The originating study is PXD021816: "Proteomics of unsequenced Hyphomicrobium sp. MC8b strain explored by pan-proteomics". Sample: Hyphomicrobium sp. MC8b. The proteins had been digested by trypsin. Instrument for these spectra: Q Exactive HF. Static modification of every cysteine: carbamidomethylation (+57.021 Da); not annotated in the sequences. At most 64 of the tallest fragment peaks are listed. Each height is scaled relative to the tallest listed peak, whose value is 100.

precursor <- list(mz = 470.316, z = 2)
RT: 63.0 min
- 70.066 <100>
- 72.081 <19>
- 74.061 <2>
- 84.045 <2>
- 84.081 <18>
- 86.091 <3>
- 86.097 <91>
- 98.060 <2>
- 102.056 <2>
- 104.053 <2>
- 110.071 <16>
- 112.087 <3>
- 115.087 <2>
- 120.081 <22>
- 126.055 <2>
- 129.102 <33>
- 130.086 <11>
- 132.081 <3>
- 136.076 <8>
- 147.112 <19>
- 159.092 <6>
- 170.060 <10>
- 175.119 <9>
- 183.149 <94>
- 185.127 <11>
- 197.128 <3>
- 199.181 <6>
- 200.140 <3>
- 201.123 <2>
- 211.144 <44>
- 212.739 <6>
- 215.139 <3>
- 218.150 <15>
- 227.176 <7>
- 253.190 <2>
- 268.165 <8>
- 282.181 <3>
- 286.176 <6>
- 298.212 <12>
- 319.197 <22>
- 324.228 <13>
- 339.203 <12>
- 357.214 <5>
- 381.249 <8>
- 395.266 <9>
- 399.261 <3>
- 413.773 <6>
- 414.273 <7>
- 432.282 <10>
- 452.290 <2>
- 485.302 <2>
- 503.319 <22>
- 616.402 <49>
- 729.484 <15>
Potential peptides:
#1 LPIIALTAK: 99%
Modified residues: none
Monoisotopic mass: 938.6165 Da
Share of listed intensity explained: 82%
Bond coverage: 8 of 8
Neutral mass: 938.617 Da
Stretches of unproven order: none
Peaks accounted for: 70.066 P immonium, 74.061 T immonium, 84.081 K-NH3 immonium, 86.097 L/I immonium, 129.102 y1-H2O+, 130.086 y1-NH3+, 147.112 y1+, 183.149 a2+, 185.127 internal IA, 197.128 internal LT-H2O, 199.181 internal II-CO, 200.140 y2-H2O+, 201.123 y2-NH3+, 211.144 b2+, 215.139 internal LT, 218.150 y2+, 227.176 internal II, 268.165 internal ALT-H2O, 286.176 internal ALT, 298.212 internal IIA, 319.197 y3+, 324.228 b3+, 357.214 internal ALTA, 395.266 internal PIIA, 399.261 internal IALT, 413.773 y8++, 414.273 y4-H2O+, 432.282 y4+, 503.319 y5+, 616.402 y6+, 729.484 y7+